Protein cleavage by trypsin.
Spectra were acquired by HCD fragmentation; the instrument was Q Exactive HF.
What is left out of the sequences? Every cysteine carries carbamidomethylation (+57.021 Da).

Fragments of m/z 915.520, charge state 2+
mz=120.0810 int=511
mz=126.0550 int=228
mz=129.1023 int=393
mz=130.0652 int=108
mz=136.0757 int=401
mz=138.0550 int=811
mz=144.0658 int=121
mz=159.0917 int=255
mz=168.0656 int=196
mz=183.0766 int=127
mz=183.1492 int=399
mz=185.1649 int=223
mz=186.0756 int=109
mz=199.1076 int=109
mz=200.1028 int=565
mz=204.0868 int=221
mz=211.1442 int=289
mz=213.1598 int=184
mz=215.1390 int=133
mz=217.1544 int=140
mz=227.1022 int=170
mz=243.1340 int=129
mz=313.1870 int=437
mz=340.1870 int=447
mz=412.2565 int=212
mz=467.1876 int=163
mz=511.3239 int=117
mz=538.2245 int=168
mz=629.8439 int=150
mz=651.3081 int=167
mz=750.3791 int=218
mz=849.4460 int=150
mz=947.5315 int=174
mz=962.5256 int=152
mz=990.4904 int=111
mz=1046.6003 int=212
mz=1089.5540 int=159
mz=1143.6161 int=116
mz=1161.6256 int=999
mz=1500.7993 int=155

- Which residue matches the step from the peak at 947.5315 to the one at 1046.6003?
  Peak-to-peak difference 99.0688; matches valine (V), residue mass 99.0684.

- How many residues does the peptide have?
  17 residues in total.

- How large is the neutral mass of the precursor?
  Neutral mass = 2 × (m/z − 1.00728) = 1829.025 Da.

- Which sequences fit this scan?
  1. AQLVVIAHDVDPIELVV, 0.99

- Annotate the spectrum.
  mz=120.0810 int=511 unknown
mz=126.0550 int=228 unknown
mz=129.1023 int=393 unknown
mz=130.0652 int=108 unknown
mz=136.0757 int=401 unknown
mz=138.0550 int=811 unknown
mz=144.0658 int=121 unknown
mz=159.0917 int=255 unknown
mz=168.0656 int=196 unknown
mz=183.0766 int=127 b2-NH3
mz=183.1492 int=399 unknown
mz=185.1649 int=223 unknown
mz=186.0756 int=109 unknown
mz=199.1076 int=109 unknown
mz=200.1028 int=565 b2
mz=204.0868 int=221 unknown
mz=211.1442 int=289 unknown
mz=213.1598 int=184 unknown
mz=215.1390 int=133 unknown
mz=217.1544 int=140 y2
mz=227.1022 int=170 unknown
mz=243.1340 int=129 unknown
mz=313.1870 int=437 b3
mz=340.1870 int=447 PIE internal
mz=412.2565 int=212 b4
mz=467.1876 int=163 HDVD internal
mz=511.3239 int=117 b5
mz=538.2245 int=168 unknown
mz=629.8439 int=150 b12^2
mz=651.3081 int=167 unknown
mz=750.3791 int=218 unknown
mz=849.4460 int=150 unknown
mz=947.5315 int=174 b9
mz=962.5256 int=152 unknown
mz=990.4904 int=111 unknown
mz=1046.6003 int=212 b10
mz=1089.5540 int=159 unknown
mz=1143.6161 int=116 b11-H2O
mz=1161.6256 int=999 b11
mz=1500.7993 int=155 b14

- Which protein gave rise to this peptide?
  Large ribosomal subunit protein eL8z (RPL7AA, P49692), residues 143 to 159 (shared; other genes: 4).